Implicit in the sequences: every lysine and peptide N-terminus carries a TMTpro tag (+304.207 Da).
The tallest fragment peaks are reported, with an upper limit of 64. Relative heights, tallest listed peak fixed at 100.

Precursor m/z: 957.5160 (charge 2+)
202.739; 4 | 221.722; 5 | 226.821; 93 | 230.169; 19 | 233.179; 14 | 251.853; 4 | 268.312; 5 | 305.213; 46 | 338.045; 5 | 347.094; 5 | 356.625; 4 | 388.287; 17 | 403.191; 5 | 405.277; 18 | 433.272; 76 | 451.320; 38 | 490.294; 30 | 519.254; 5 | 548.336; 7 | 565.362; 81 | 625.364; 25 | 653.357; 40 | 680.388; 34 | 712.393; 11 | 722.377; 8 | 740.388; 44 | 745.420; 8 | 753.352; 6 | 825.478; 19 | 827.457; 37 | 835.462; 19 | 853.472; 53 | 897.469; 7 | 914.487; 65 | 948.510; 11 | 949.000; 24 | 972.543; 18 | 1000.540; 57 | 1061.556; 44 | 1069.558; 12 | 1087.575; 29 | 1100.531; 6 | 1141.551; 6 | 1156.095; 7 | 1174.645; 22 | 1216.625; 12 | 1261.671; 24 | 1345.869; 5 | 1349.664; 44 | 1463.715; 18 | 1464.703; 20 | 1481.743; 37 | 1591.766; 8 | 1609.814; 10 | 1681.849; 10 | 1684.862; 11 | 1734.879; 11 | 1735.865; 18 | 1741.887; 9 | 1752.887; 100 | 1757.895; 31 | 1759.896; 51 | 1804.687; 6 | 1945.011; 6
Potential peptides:
1. QGYSLFSFDNK: firm
Mods: only the fixed ones | Elemental formula: C76[13C]14H134N16[15N]4O25 | Calculated mass: 1913.0180 Da | Share of listed intensity explained: 64% | Bond coverage: 10 of 10 | Observed mass: 1913.017 Da | Residues whose order the peaks leave open: none
Fragment ions: intact tag 305.213; a1 405.277; b1 433.272; y1 451.320; b2 490.294; y2-NH3 548.336; y2 565.362; a3 625.364; b3 653.357; y3 680.388; a4 712.393; b4-H2O 722.377; b4 740.388; a5 825.478; y4 827.457; b5-H2O 835.462; b5 853.472; y5-NH3 897.469; y5 914.487; p-H2O++ 948.510; p-NH3++ 949.000; a6 972.543; b6 1000.540; y6 1061.556; b7-H2O 1069.558; b7 1087.575; y7 1174.645; b8-H2O 1216.625; y8 1261.671; b9 1349.664; b10 1463.715

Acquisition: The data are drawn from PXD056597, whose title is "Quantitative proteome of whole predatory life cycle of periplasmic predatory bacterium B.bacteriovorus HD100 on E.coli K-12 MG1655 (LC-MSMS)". The sample originates from Bdellovibrio bacteriovorus HD100. The sample: strain: HD100 and K-12 MG1655; material: cell pellet; genotype: wild type; medium: Ca/HEPES buffer. Enzyme: trypsin. Spectrometer: Orbitrap Fusion Lumos.